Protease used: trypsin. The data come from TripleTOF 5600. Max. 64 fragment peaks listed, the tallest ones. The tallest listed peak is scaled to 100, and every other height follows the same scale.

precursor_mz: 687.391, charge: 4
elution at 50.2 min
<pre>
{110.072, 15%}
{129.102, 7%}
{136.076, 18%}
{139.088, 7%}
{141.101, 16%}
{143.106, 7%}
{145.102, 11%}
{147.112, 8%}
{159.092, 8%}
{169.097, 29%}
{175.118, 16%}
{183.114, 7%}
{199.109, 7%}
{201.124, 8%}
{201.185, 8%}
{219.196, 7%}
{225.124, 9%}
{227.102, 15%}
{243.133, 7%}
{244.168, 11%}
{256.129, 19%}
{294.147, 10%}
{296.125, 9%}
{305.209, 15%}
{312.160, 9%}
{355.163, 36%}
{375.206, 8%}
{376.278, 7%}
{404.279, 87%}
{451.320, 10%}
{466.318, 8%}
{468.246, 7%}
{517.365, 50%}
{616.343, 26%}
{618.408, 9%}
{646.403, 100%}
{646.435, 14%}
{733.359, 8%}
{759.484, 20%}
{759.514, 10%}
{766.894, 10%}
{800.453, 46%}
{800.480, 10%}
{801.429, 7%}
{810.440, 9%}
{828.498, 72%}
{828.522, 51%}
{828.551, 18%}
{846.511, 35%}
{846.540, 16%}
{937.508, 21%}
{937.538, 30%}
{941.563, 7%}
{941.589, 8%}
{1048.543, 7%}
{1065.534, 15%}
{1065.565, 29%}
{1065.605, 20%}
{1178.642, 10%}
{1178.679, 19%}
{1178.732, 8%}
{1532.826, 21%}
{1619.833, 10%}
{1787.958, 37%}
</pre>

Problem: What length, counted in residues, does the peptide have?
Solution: Peptide length = 23 residues.

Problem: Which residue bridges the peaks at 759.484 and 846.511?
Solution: The spacing of 87.027 matches serine (S), whose residue mass is 87.032.

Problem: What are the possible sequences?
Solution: [+304.2054]-VLELSIPASPEQIQHLAGAIAER (0.99)

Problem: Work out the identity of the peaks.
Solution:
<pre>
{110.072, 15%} [Imm-H]
{129.102, 7%} [?]
{136.076, 18%} [?]
{139.088, 7%} [?]
{141.101, 16%} [int PA-CO]
{143.106, 7%} [?]
{145.102, 11%} [?]
{147.112, 8%} [?]
{159.092, 8%} [?]
{169.097, 29%} [int PA]
{175.118, 16%} [y(1)]
{183.114, 7%} [int LS-H2O]
{199.109, 7%} [?]
{201.124, 8%} [int LS]
{201.185, 8%} [?]
{219.196, 7%} [?]
{225.124, 9%} [int LE-H2O]
{227.102, 15%} [int PE]
{243.133, 7%} [int LE]
{244.168, 11%} [?]
{256.129, 19%} [int PAS]
{294.147, 10%} [?]
{296.125, 9%} [?]
{305.209, 15%} [intact tag]
{312.160, 9%} [?]
{355.163, 36%} [?]
{375.206, 8%} [?]
{376.278, 7%} [?]
{404.279, 87%} [b(1)]
{451.320, 10%} [?]
{466.318, 8%} [?]
{468.246, 7%} [int PEQI]
{517.365, 50%} [b(2)]
{616.343, 26%} [y(6)]
{618.408, 9%} [a(3)]
{646.403, 100%} [b(3)]
{646.435, 14%} [?]
{733.359, 8%} [int PEQIQH]
{759.484, 20%} [b(4)]
{759.514, 10%} [?]
{766.894, 10%} [?]
{800.453, 46%} [y(8)]
{800.480, 10%} [?]
{801.429, 7%} [y(15)-H2O²⁺]
{810.440, 9%} [y(15)²⁺]
{828.498, 72%} [?]
{828.522, 51%} [b(5)-H2O]
{828.551, 18%} [?]
{846.511, 35%} [b(5)]
{846.540, 16%} [?]
{937.508, 21%} [y(9)]
{937.538, 30%} [?]
{941.563, 7%} [?]
{941.589, 8%} [b(6)-H2O]
{1048.543, 7%} [y(10)-NH3]
{1065.534, 15%} [?]
{1065.565, 29%} [y(10)]
{1065.605, 20%} [?]
{1178.642, 10%} [?]
{1178.679, 19%} [y(11)]
{1178.732, 8%} [?]
{1532.826, 21%} [y(14)]
{1619.833, 10%} [y(15)]
{1787.958, 37%} [y(17)]
</pre>

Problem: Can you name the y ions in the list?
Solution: y1, y6, y8, y9, y10, y11, y14, y15 and y17.

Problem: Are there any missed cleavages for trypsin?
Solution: No site was missed.

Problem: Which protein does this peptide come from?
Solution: Laminin subunit beta 2 (LAMB2, A0ABI8ASV9), residues 1543 to 1565.